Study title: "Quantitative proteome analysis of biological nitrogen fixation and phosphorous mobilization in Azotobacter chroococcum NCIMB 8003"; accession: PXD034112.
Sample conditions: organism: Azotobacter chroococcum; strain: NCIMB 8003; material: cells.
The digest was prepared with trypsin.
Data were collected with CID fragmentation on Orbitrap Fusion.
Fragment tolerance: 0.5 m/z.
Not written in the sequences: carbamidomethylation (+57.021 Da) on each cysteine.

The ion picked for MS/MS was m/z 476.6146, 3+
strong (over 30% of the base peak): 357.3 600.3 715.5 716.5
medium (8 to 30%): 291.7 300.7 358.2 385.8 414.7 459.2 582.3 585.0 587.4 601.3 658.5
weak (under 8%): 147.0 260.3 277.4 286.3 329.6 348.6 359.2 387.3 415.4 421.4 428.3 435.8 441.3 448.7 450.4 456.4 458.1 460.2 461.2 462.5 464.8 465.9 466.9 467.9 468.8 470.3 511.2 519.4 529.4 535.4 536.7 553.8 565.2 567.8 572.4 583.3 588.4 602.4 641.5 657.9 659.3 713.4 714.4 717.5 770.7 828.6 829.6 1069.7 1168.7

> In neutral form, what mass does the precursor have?
Applying (m/z − 1.00728) × 3 yields 1426.822 Da.

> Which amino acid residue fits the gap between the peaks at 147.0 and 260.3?
The gap equals 113.3 and corresponds to leucine or isoleucine (L/I), which has a residue mass of 113.1.

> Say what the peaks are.
147.0 y1, 260.3 y2, 587.4 y5, 658.5 y6, 715.5 y7, 828.6 y8, 414.7 y8 2+, 450.4 y9 2+, 657.9 y14 2+, 286.3 b3, 428.3 b5, 529.4 b6, 600.3 b7, 300.7 b7 2+, 713.4 b8, 385.8 b9 2+, 421.4 b10 2+, 1069.7 b12, 535.4 b12 2+, 1168.7 b13, 585.0 b13 2+, 582.3 b7-H2O, 291.7 b7-H2O 2+, 357.3 b8 2+ or b4, 583.3 b7-H2O iso1, 588.4 y5 iso1, 601.3 b7 iso1, 659.3 y6 iso1, 716.5 y7 iso1, 829.6 y8 iso1

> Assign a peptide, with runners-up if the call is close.
IGDAATALGADLVLK
Certainty: almost certain

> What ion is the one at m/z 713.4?
The peak at m/z 713.4 is the ion b8, which here means the first 8 residues (IGDAATAL), charge 1+.

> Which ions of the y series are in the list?
y1, y2, y5, y6, y7, y8, y9 and y14.